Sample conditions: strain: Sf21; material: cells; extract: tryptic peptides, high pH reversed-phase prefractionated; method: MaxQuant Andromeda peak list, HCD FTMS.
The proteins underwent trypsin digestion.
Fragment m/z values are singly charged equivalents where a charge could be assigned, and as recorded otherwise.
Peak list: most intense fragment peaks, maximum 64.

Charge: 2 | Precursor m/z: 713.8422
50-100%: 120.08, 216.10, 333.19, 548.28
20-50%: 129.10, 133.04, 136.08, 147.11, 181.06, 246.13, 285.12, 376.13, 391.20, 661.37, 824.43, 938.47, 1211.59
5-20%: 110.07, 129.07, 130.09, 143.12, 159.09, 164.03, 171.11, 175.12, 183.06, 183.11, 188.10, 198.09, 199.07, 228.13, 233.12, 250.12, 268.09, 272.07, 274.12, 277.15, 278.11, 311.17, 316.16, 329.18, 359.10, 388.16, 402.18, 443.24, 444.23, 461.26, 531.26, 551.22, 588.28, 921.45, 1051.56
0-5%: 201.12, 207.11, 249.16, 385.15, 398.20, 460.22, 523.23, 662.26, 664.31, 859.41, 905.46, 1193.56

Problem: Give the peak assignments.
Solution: 147.11 y(1) +K, 333.19 y(2) +W, 548.28 y(4) +SQ, 661.37 y(5) +L, 824.43 y(6) +Y, 938.47 y(7) +N, 1051.56 y(8) +L, 1211.59 y(9) +C(cam), 216.10 b(2) +SQ, 376.13 b(3) +C(cam), 129.10 y(1)-18, 130.09 y(1)-17, 316.16 y(2)-17, 443.24 y(3)-18, 444.23 y(3)-17, 531.26 y(4)-17, 921.45 y(7)-17, 198.09 b(2)-18, 199.07 b(2)-17, 359.10 b(3)-17, 188.10 a(2), 183.11 int. LS-18, 201.12 int. LS, 228.13 int. LN, 246.13 int. C(cam)L-28, 249.16 int. YL-28, 250.12 int. NY-28, 274.12 int. C(cam)L, 277.15 int. YL, 278.11 int. NY, 311.17 int. LSQ-18, 329.18 int. LSQ, 388.16 int. C(cam)LN, 391.20 int. LNY, 402.18 int. QC(cam)L, 133.04 C(cam) immonium, 136.08 Y immonium, 159.09 W immonium

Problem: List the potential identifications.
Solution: SQC(cam)LNYLSQWK, near certain, 99%

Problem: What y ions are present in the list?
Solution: y1, y2, y4, y5, y6, y7, y8 and y9.

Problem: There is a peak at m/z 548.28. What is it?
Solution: m/z 548.28 = y(4); the last 4 residues (SQWK), charge 1+.

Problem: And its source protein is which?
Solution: Uncharacterized protein C7orf50 homolog (LOC118272769, A0A9R0EMP3, Spodoptera frugiperda), residues 118 to 128 (other genes whose proteins hold it: 1).

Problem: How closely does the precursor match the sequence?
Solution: Theoretical m/z = 713.8428, thus error = -0.9 ppm.